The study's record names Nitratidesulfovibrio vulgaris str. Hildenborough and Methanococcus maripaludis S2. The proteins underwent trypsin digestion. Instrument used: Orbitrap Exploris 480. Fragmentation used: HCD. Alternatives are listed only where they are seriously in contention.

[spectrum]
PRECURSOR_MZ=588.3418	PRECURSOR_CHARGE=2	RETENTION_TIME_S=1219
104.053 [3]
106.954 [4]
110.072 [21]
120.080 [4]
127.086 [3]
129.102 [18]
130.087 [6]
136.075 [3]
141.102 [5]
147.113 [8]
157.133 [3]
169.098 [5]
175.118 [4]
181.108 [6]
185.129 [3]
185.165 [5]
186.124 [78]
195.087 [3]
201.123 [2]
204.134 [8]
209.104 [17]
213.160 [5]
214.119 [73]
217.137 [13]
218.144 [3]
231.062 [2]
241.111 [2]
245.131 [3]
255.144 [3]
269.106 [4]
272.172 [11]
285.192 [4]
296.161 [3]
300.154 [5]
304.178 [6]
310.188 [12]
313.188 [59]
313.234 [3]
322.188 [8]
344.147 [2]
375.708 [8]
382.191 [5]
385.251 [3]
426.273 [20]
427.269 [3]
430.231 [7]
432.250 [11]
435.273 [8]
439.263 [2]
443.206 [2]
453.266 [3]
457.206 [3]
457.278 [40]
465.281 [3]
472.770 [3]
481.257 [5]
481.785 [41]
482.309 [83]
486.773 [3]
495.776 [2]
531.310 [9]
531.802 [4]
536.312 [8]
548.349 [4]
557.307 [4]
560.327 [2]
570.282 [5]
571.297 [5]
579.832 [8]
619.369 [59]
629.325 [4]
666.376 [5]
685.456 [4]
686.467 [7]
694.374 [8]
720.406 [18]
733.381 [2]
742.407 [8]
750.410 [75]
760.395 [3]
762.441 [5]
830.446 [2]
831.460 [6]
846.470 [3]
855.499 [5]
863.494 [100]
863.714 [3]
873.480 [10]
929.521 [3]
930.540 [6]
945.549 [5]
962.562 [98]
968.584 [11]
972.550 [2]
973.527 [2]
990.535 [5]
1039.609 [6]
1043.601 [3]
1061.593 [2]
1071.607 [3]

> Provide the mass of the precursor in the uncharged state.
The value is 1174.669 Da, the product of (m/z − 1.00728) and 2.

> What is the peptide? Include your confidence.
{"NVVIMHPLPR": "very strong"}

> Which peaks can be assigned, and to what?
863.494 = y7, 962.562 = y8, 482.309 = y4, 186.124 = a2, 750.410 = y6, 214.119 = b2, 619.369 = y5, 313.188 = b3, 481.785 = y8++, 110.072 = immonium H, 426.273 = b4, 217.137 = internal IM-CO, 310.188 = y5++, 432.250 = y7++, 272.172 = y2, 375.708 = y6++, 579.832 = p-NH3++, 694.374 = b6, 666.376 = a6, 382.191 = internal IMH, 185.165 = internal VI-CO, 213.160 = internal VI, 481.257 = internal VIMH, 557.307 = b5, 269.106 = internal MH, 285.192 = a3, 175.118 = y1, 255.144 = y2-NH3, 465.281 = y4-NH3, 296.161 = b3-NH3, 245.131 = internal IM, 104.053 = immonium M, 846.470 = y7-NH3, 241.111 = internal MH-CO, 733.381 = y6-NH3
Likely interfering peptide: HALLLGDPGVGK (2+), giving 147.113 = y1, 204.134 = y2, 209.104 = b2, 322.188 = b3, 435.273 = b4, 457.278 = y5, 629.325 = y7, 720.406 = b7, 742.407 = y8, 855.499 = y9, 968.584 = y10, 1039.609 = y11